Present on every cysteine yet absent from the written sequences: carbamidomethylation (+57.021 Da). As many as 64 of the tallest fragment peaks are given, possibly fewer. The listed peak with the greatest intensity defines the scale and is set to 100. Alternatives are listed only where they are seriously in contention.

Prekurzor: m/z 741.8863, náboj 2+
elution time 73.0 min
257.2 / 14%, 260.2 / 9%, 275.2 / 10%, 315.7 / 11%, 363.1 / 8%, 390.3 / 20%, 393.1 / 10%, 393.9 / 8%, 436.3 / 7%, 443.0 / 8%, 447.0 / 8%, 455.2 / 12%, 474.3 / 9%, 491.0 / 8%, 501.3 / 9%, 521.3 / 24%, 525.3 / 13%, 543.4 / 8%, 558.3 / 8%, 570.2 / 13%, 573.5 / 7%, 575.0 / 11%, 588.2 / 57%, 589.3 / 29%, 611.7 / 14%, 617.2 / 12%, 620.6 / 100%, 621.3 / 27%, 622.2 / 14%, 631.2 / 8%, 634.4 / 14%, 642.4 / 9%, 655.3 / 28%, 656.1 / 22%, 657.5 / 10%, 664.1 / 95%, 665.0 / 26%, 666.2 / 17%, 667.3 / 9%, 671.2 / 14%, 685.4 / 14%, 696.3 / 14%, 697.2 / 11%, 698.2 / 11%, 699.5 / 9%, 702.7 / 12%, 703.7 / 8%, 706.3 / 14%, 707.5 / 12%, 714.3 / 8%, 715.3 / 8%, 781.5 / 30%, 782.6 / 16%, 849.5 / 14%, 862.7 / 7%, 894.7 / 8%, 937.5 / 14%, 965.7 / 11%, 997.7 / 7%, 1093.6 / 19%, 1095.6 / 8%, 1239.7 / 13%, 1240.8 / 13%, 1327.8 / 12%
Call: GVSPFTLFLMDQK
Confidence: almost certain
PTMs: none; Theoretical neutral mass: 1481.7588 Da; Bond coverage: 8 of 12; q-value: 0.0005; Protein match: Kinetoplast-associated protein (TCDM_03472, V5BT80); Protein positions: 10-22; Protein's organism: Trypanosoma cruzi; Order taken from the database: G1-V2, P4-T6, Q12-K13
Fragment matches:
257.2 / 14% = y2-H2O, 260.2 / 9% = ?, 275.2 / 10% = y2, 315.7 / 11% = ?, 363.1 / 8% = ?, 390.3 / 20% = y3, 393.1 / 10% = ?, 393.9 / 8% = ?, 436.3 / 7% = ?, 443.0 / 8% = ?, 447.0 / 8% = ?, 455.2 / 12% = ?, 474.3 / 9% = ?, 491.0 / 8% = ?, 501.3 / 9% = ?, 521.3 / 24% = y4, 525.3 / 13% = ?, 543.4 / 8% = ?, 558.3 / 8% = ?, 570.2 / 13% = ?, 573.5 / 7% = ?, 575.0 / 11% = ?, 588.2 / 57% = ?, 589.3 / 29% = ?, 611.7 / 14% = ?, 617.2 / 12% = ?, 620.6 / 100% = y10^2, 621.3 / 27% = ?, 622.2 / 14% = ?, 631.2 / 8% = ?, 634.4 / 14% = y5, 642.4 / 9% = ?, 655.3 / 28% = ?, 656.1 / 22% = ?, 657.5 / 10% = ?, 664.1 / 95% = y11^2, 665.0 / 26% = ?, 666.2 / 17% = ?, 667.3 / 9% = ?, 671.2 / 14% = ?, 685.4 / 14% = ?, 696.3 / 14% = ?, 697.2 / 11% = ?, 698.2 / 11% = ?, 699.5 / 9% = ?, 702.7 / 12% = ?, 703.7 / 8% = ?, 706.3 / 14% = ?, 707.5 / 12% = ?, 714.3 / 8% = ?, 715.3 / 8% = ?, 781.5 / 30% = y6, 782.6 / 16% = y6 isotope, 849.5 / 14% = b8, 862.7 / 7% = ?, 894.7 / 8% = y7, 937.5 / 14% = ?, 965.7 / 11% = ?, 997.7 / 7% = ?, 1093.6 / 19% = b10, 1095.6 / 8% = ?, 1239.7 / 13% = y10, 1240.8 / 13% = ?, 1327.8 / 12% = ?

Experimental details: The analysed material came from Trypanosoma cruzi Dm28c. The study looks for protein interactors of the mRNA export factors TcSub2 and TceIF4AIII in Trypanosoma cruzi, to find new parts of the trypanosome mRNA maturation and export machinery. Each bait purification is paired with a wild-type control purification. Conditions of this sample: strain: Dm28c; treatment: pull-down bait TceIF4AIII. Proteins were cut into peptides with trypsin. The mass spectrometer used for acquisition was LTQ Orbitrap XL ETD. Fragments were measured at unit resolution, so match them within 0.5 m/z.